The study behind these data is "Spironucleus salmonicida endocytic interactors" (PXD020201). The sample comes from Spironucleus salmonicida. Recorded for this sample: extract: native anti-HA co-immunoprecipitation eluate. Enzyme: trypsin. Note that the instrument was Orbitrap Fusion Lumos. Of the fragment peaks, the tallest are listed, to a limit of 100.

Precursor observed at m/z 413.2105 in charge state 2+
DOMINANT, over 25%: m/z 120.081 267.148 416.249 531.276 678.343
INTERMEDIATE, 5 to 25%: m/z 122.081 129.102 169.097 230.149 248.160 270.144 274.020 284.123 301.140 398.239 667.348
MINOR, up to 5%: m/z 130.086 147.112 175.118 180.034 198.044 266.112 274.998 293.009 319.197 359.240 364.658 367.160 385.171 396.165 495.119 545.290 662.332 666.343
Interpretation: FFDPATK
Probability: 0.99
PTMs: none; Calculated monoisotopic mass: 824.4069 Da; Mass error: -0.5 ppm; Intensity explained: 84%; Backbone bonds with an ion: 6 of 6; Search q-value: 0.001; Measured neutral mass: 824.406 Da
Annotated peaks: 120.081 imm. F, 129.102 y_1-H2O, 130.086 y_1-NH3, 147.112 y_1, 169.097 int PA, 230.149 y_2-H2O, 248.160 y_2, 267.148 a_2, 270.144 int PAT, 284.123 int DPA, 319.197 y_3, 385.171 int DPAT, 398.239 y_4-H2O, 416.249 y_4, 531.276 y_5, 678.343 y_6